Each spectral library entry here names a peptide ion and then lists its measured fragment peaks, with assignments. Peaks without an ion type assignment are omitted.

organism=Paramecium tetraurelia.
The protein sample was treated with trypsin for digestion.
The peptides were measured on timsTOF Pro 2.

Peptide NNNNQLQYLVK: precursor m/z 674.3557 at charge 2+
[
147.1116(26%) [y1+]
212.0650(50%) [b2-NH3+]
229.0918(100%) [b2+]
246.1785(57%) [y2+]
326.1057(34%) [b3-NH3+]
359.2627(48%) [y3+]
522.3282(45%) [y4+]
650.3879(44%) [y5+]
763.4666(85%) [y6+]
891.5308(71%) [y7+]
1005.5702(70%) [y8+]
1119.6073(71%) [y9+]
]
Probability correct: 99%

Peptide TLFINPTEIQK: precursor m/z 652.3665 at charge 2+
[
120.0808(36%) [imm(F)]
129.1021(8%) [y1-H2O+]
147.1127(13%) [y1+]
187.1438(93%) [a2+]
215.1386(78%) [b2+]
233.1641(39%) [int(LF-CO)]
261.1594(12%) [int(LF)]
362.2037(30%) [b3+]
715.3947(100%) [y6+]
829.4330(62%) [y7+]
942.5181(22%) [y8+]
1089.5938(31%) [y9+]
]
Probability correct: 99%